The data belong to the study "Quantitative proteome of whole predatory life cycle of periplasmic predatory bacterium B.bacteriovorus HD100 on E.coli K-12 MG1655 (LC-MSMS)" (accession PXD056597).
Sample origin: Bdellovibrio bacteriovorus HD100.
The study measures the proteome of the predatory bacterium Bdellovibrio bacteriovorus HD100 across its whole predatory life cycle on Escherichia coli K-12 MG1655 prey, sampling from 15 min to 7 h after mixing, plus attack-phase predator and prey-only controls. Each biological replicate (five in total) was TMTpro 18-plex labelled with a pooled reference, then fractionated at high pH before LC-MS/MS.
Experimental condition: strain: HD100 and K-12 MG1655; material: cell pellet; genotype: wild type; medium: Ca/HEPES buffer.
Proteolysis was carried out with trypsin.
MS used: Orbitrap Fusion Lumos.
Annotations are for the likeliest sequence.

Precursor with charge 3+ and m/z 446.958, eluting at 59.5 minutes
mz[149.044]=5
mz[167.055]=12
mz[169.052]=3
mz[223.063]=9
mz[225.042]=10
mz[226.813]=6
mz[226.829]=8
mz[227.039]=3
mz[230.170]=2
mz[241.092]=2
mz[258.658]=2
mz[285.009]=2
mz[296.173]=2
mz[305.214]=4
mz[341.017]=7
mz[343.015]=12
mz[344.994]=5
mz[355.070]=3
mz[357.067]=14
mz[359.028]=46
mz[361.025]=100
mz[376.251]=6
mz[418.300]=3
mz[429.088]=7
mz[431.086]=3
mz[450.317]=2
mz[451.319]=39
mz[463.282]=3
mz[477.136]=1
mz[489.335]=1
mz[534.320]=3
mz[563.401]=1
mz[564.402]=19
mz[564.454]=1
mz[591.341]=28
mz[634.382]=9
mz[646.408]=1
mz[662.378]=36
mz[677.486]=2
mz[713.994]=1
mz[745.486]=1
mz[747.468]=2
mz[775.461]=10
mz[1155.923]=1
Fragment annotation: 451.32 [y1 +K(tmtpro)] | 564.40 [y2 +L] | 677.49 [y3 +L] | 376.25 [b1 +(tmtpro)-A] | 463.28 [b2 +S] | 534.32 [b3 +A] | 591.34 [b4 +G] | 662.38 [b5 +A] | 775.46 [b6 +L] | 634.38 [a5] | 747.47 [a6] | 305.21 [whole tag]
Candidates, best first:
1. (tmtpro)-ASAGALLK(tmtpro) 99%
PTMs: a TMTpro tag on the N-terminus and a TMTpro tag on K8; Formula: C48[13C]14H109N11[15N]4O16; Calculated monoisotopic mass: 1337.8528 Da; Backbone bonds with an ion: 7 of 7; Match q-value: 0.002; Protein match: 23S rRNA methyltransferase (Bd1632, Q6MMJ6); Position in protein: 158-165; Taxon: Bdellovibrio bacteriovorus; Precursor neutral mass: 1337.852 Da; Residues whose order the peaks leave open: none